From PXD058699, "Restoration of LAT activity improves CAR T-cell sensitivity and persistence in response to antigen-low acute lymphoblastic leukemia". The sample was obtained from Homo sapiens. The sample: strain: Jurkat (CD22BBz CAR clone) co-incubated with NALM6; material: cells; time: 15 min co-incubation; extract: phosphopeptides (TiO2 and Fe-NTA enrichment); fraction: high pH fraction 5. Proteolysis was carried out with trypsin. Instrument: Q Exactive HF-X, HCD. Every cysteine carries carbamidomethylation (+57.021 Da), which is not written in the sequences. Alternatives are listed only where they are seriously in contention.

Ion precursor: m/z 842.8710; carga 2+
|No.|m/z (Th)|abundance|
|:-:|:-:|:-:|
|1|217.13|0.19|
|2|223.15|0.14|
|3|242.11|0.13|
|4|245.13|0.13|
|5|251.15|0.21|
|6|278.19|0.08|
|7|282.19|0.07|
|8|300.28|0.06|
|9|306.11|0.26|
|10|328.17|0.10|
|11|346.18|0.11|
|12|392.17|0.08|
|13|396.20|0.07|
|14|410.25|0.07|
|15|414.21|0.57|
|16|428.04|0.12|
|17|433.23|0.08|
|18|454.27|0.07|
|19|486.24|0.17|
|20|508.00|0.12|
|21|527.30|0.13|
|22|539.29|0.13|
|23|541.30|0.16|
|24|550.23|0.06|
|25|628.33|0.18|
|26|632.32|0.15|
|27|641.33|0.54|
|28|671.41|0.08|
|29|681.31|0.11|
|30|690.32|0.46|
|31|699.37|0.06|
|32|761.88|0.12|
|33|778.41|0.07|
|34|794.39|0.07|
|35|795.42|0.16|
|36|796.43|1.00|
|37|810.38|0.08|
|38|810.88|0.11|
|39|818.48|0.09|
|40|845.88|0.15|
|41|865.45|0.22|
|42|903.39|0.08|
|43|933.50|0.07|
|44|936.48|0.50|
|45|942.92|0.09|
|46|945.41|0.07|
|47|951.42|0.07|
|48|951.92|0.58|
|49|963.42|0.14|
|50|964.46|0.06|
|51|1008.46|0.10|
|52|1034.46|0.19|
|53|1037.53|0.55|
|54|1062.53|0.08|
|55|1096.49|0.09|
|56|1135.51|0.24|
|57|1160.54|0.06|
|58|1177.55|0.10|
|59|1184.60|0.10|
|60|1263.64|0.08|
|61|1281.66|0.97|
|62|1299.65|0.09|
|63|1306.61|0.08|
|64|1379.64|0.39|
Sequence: SAM(ox)PFTAS(ph)PASSTTAR(+6), very strong, 99%
PTMs: oxidation on M3, phosphorylation on S8 and a heavy SILAC label on R16
Elemental formula: C60[13C]6H108N19O28PS
Calculated mass: 1683.7271 Da
Error: +0.2 ppm
Share of listed intensity explained: 63%
Backbone bonds with an ion: 9 of 15
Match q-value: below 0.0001
Observed mass: 1683.727 Da
Peak labels: 454.27 y4 | 541.30 y5 +S | 628.33 y6 +S | 699.37 y7 +A | 796.43 y8 +P | 963.42 y9 +S(ph) | 1034.46 y10 +A | 1135.51 y11 +T | 1379.64 y13 +PF | 690.32 y13^2+ | 306.11 b3 +SAM(ox) | 550.23 b5 +PF | 778.41 y8-H2O | 865.45 y9-H3PO4 | 945.41 y9-H2O | 433.23 y9-H3PO4^2+ | 936.48 y10-H3PO4 | 1037.53 y11-H3PO4 | 1184.60 y12-H3PO4 | 1281.66 y13-H3PO4 | 641.33 y13-H3PO4^2+ | 681.31 y13-H2O^2+ | 242.11 b3-CH4SO | 486.24 b5-CH4SO | 217.13 int PF-CO | 245.13 int PF | 328.17 int PFT-H2O | 346.18 int PFT | 392.17 int M(ox)PF